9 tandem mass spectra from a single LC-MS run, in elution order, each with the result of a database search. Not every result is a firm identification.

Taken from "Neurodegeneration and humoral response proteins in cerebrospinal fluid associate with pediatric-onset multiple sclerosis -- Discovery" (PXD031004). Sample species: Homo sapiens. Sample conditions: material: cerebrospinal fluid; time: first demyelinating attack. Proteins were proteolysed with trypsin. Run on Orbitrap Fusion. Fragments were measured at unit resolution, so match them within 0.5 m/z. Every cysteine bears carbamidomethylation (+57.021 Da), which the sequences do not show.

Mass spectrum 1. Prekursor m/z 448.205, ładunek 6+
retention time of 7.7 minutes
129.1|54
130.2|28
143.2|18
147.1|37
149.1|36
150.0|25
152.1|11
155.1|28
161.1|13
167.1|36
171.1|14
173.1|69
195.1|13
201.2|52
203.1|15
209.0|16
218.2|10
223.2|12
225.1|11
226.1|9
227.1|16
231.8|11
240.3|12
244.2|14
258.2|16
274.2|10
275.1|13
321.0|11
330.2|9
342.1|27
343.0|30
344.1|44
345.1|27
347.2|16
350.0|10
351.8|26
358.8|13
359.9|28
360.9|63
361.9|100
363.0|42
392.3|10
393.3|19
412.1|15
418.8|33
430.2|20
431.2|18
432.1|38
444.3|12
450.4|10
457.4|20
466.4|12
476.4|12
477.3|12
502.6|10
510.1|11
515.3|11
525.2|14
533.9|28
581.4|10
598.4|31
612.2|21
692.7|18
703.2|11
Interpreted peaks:
147.1 y1 +K
347.2 y3 +AE
612.2 y5 +HK
418.8 y7²⁺ +SH
598.4 y10²⁺ +EDD
692.7 y12²⁺ +ST
201.2 b2 +AE
129.1 y1-H2O
173.1 a2
244.2 a3
Peptide matches:
#1 AEAEENEKETAVSTEDDSHHKAEK	highly likely, 90%
Formula: C108H170N32O48
Calculated mass: 2683.1845 Da
Precursor neutral mass: 2683.186 Da
Stretches of unproven order: A1-E2, A3-V12, S13-T14, E15-D17, S18-H19, H20-K21, A22-E23

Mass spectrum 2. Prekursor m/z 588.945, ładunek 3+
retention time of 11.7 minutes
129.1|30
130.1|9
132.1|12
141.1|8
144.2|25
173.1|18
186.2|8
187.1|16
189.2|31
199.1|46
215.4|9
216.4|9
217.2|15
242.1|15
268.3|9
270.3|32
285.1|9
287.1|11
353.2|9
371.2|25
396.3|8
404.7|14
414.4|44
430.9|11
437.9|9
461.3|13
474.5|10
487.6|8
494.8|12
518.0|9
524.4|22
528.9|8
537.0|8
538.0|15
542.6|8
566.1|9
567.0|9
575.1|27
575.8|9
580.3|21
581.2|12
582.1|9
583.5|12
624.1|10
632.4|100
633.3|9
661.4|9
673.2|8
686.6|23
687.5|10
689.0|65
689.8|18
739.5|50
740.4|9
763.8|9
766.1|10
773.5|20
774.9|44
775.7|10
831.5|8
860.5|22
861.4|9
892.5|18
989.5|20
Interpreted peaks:
371.2 b4
632.4 b6 +M(ox)N
353.2 b4-H2O
633.3 b6 isotope
Peptide matches:
#1 MAAPM(ox)NGQVCVVTGASR	less likely, 35%
#2 GDLGMMGLPGSRGPM(ox)GSK with an M+1 precursor	less likely, 15%
#3 M(ox)AAPMNGQVCVVTGASR	less likely, 10%
Precursor neutral mass: 1763.813 Da

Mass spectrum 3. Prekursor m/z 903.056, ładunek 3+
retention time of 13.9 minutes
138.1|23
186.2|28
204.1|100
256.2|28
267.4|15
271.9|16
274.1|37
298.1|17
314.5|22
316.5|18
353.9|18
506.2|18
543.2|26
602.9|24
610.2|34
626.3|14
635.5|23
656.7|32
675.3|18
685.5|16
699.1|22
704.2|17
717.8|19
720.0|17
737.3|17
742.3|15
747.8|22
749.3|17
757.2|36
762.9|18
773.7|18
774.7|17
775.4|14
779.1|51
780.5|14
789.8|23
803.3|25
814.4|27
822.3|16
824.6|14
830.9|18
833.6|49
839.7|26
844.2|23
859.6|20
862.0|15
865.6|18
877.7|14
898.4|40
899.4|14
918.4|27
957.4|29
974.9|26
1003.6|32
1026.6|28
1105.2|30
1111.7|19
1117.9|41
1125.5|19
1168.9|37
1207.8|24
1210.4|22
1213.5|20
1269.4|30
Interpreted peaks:
256.2 y5²⁺
898.4 y8 +YHS
1269.4 y11 +PCN
635.5 y11²⁺
974.9 y17²⁺
1125.5 y20²⁺ +STN
1168.9 y21²⁺ +S
720.0 b14²⁺
704.2 b19³⁺
779.1 b21³⁺ +SH
742.3 b8-H2O
899.4 y8 isotope
Peptide matches:
#1 DGPTSSTNPEVTHDPCNYHSHAGAR	highly likely, 90%
Formula: C110H163N37O42S
Calculated mass: 2706.1477 Da
Precursor neutral mass: 2706.146 Da
Stretches of unproven order: D1-T4, S6-N8, P9-D14, P15-N17, Y18-H19, A22-R25

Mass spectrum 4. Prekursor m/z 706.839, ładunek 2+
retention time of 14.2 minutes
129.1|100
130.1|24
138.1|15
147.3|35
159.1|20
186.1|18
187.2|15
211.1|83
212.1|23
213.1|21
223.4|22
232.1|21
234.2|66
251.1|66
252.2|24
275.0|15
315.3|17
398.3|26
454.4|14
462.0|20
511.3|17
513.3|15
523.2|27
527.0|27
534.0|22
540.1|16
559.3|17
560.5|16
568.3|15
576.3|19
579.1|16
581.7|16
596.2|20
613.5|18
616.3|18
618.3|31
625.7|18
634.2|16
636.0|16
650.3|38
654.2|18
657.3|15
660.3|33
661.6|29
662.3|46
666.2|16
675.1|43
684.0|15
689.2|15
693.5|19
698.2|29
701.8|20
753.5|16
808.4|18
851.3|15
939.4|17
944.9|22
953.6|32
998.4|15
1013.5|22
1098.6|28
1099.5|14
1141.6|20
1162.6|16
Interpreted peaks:
147.3 y1 +K
234.2 y2 +S
523.2 y4 +CE
660.3 y5 +H
1162.6 y9
650.3 y10²⁺ +H
251.1 b2 +LH
398.3 b3 +M(ox)
511.3 b4 +L
753.5 b6 +EL
129.1 y1-H2O
Peptide matches:
#1 LHM(ox)LELHCESK	almost certain, 99%
Formula: C59H97N17O19S2
Calculated mass: 1411.6588 Da
Precursor neutral mass: 1411.663 Da
Stretches of unproven order: E5-L6, C8-E9

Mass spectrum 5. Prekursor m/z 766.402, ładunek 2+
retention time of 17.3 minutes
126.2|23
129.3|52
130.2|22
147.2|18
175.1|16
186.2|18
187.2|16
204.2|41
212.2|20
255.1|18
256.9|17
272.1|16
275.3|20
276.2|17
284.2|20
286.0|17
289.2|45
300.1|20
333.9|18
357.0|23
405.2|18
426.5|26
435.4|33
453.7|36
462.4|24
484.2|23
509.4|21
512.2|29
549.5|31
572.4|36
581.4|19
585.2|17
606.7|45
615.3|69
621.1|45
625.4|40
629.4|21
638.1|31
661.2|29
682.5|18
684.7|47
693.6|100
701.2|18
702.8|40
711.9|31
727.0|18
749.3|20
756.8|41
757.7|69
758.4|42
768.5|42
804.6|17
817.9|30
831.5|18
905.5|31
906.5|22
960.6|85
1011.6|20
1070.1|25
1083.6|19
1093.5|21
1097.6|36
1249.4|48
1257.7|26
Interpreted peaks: nothing assigned
Peptide matches: unassigned
Precursor neutral mass: 1530.789 Da

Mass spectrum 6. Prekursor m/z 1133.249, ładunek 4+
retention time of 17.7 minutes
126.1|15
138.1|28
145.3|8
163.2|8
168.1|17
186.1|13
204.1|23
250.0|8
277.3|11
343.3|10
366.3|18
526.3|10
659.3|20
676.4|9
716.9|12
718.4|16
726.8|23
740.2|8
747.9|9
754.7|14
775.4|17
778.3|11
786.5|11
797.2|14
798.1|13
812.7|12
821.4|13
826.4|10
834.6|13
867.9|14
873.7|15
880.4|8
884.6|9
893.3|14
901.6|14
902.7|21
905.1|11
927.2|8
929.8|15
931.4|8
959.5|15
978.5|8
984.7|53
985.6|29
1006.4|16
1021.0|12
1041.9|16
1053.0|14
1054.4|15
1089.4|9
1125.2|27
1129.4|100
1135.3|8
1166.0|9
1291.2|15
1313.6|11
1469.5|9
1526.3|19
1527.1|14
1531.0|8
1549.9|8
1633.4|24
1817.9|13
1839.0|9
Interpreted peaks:
775.4 y6
726.8 y13²⁺
1839.0 y16 +EKE
984.7 y17²⁺ +E
1469.5 y26²⁺
740.2 b13²⁺
959.5 b17²⁺
Peptide matches:
#1 HSQGLRDQGNQEQDPNISNGEEEEEKEPGEVGTHNDNQER	about even, 60%
Precursor neutral mass: 4528.967 Da

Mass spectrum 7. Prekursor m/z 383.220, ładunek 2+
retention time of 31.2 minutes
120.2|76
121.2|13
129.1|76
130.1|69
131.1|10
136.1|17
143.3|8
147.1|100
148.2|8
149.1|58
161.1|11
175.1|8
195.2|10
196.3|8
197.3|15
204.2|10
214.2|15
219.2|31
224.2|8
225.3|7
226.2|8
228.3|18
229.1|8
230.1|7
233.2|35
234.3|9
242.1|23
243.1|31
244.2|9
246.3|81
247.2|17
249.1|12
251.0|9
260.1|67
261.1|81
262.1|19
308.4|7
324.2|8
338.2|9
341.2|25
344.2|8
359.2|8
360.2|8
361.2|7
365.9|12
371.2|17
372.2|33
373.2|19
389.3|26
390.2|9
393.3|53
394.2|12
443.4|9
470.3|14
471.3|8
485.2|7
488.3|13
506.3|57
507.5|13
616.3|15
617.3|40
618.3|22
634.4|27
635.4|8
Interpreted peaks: nothing assigned
Peptide matches: no peptide assigned
Precursor neutral mass: 764.425 Da

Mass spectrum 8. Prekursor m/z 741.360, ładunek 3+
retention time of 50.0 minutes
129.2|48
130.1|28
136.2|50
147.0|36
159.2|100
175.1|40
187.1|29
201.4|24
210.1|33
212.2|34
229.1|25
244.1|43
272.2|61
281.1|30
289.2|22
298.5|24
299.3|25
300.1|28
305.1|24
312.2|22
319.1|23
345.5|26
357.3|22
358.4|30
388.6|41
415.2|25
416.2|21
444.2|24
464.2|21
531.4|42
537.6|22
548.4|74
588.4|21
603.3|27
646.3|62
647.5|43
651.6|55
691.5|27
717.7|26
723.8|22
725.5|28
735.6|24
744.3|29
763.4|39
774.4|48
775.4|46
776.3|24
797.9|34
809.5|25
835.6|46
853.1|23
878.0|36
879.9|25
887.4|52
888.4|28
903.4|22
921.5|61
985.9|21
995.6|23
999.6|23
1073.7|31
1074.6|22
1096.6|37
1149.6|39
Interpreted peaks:
175.1 y1 +R
272.2 y2 +P
531.4 y4 +MK
646.3 y5 +D
774.4 y6 +Q
887.4 y7 +L
444.2 y7²⁺
1073.7 y8 +W
651.6 y10²⁺ +PM
244.1 b4²⁺
763.4 b6 +FE
921.5 b8 +AS
1149.6 b10 +PM
129.2 a1
735.6 parent-H2O³⁺
159.2 imm W
888.4 y7 isotope
1074.6 y8 isotope
Peptide matches:
#1 RMQAFEASPMWLQDMKPR	almost certain, 99%
Formula: C97H152N28O26S3
Calculated mass: 2221.0595 Da
Precursor neutral mass: 2221.058 Da
Stretches of unproven order: R1-A4, F5-E6, A7-S8, P9-M10, M15-K16

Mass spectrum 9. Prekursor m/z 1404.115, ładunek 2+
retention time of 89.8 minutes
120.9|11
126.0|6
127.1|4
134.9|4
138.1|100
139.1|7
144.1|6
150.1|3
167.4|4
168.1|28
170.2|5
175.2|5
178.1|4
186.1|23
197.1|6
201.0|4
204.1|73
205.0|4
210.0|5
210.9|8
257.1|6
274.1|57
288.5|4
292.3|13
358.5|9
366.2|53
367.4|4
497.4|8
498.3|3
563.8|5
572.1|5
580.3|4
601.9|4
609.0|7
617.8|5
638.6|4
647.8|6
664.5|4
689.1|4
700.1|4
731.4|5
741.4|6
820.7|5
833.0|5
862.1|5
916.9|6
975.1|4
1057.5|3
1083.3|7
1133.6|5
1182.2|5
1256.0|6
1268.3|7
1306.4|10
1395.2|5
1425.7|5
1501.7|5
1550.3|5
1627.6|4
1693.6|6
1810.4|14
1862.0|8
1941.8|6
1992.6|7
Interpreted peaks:
175.2 y1 +R
274.1 y2 +V
1862.0 y18
292.3 b3 +HPG
257.1 y2-NH3
1395.2 parent-H2O²⁺
Peptide matches:
#1 HPGDEAANGPASGDPVDSSSPEDACIVR	highly likely, 90%
Formula: C113H175N35O47S
Calculated mass: 2806.2100 Da
Precursor neutral mass: 2806.215 Da
Stretches of unproven order: H1-G3, D4-P10, A11-I26